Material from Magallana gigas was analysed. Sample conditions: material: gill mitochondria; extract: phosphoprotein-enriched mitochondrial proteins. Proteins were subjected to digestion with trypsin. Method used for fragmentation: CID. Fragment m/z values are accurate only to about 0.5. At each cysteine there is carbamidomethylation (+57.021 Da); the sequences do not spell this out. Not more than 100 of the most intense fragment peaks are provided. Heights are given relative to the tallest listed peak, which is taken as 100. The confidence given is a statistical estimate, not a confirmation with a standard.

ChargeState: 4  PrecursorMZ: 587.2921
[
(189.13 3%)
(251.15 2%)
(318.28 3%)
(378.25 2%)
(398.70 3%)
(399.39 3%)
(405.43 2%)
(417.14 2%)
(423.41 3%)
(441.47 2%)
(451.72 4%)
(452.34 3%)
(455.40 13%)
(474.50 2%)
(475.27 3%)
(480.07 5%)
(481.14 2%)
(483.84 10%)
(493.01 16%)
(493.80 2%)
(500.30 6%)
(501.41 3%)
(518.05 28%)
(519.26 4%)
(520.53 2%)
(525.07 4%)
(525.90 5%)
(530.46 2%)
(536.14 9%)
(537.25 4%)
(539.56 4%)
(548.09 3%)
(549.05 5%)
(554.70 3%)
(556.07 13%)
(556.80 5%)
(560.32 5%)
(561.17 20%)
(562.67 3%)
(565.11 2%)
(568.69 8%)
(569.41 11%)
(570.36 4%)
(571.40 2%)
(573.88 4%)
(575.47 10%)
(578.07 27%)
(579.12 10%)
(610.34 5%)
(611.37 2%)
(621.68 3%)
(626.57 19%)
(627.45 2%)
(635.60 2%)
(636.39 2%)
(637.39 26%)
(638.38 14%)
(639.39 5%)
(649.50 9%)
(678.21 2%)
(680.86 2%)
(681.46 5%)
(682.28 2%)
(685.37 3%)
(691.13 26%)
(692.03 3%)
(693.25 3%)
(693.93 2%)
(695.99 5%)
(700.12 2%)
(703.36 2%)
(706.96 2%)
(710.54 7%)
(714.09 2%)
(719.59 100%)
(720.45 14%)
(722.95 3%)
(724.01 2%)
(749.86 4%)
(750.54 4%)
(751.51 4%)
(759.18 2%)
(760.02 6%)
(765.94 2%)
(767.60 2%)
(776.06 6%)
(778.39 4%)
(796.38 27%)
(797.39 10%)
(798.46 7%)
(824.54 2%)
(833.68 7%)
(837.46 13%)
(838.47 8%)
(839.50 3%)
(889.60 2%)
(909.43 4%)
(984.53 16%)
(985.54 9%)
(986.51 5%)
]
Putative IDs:
  HTIEEADIGEDSFPHVPIPSR, 99%
Modified residues: none
Theoretical neutral mass: 2345.1288 Da
Mass error: +4.5 ppm
Precursor neutral mass: 2345.139 Da
Residues the ladder does not order: H1-E5, D11-S12, F13-V16, P17-R21
Fragment annotation:
mz,ion
569.41,y5
626.57,y11++
691.13,y12++
719.59,y13++
556.07,y15+++
610.34,b5
681.46,b6
796.38,b7
909.43,b8
483.84,b9++
649.50,b12++
455.40,b8++ or y4-NH3
570.36,y5 13C
611.37,b5 13C
682.28,b6 13C
797.39,b7 13C